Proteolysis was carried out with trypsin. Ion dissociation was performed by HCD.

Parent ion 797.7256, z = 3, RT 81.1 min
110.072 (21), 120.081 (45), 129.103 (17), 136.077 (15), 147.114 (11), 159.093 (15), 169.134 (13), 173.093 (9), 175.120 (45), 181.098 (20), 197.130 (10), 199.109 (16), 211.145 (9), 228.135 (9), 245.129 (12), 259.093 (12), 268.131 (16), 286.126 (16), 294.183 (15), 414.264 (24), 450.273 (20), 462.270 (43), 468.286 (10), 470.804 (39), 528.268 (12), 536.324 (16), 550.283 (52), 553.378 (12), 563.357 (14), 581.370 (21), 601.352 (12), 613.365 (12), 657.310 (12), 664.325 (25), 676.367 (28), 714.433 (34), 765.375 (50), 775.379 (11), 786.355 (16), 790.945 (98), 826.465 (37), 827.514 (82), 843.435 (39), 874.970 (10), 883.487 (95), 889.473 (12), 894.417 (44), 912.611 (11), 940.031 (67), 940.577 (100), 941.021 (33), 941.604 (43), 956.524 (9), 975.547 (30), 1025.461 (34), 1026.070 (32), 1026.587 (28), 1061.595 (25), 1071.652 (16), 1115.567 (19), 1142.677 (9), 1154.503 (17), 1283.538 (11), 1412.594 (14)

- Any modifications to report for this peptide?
  None to report.

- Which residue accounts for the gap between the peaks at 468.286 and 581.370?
  For a gap of 113.084, the match is leucine or isoleucine (L/I), with residue mass 113.084.

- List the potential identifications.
  VGLPTIPSTIEEEMETNPFMR - high, 99%

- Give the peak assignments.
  {"120.08": "imm. F", "129.10": "a(2)", "175.12": "y(1)", "450.27": "b(5)-H2O", "468.29": "b(5)", "528.27": "internal-PSTIE", "550.28": "y(4)", "553.38": "a(6)", "563.36": "b(6)-H2O", "581.37": "b(6)", "657.31": "internal-PSTIEE", "664.33": "y(5)", "765.38": "y(6)", "894.42": "y(7)", "1025.46": "y(8)", "1154.50": "y(9)", "1283.54": "y(10)", "1412.59": "y(11)"}

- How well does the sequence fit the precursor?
  Calculation gives m/z 797.7239, hence an error of +2.2 ppm.

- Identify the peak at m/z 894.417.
  m/z 894.417 is identified as y(7), representing the last 7 residues (ETNPFMR), charge 1+.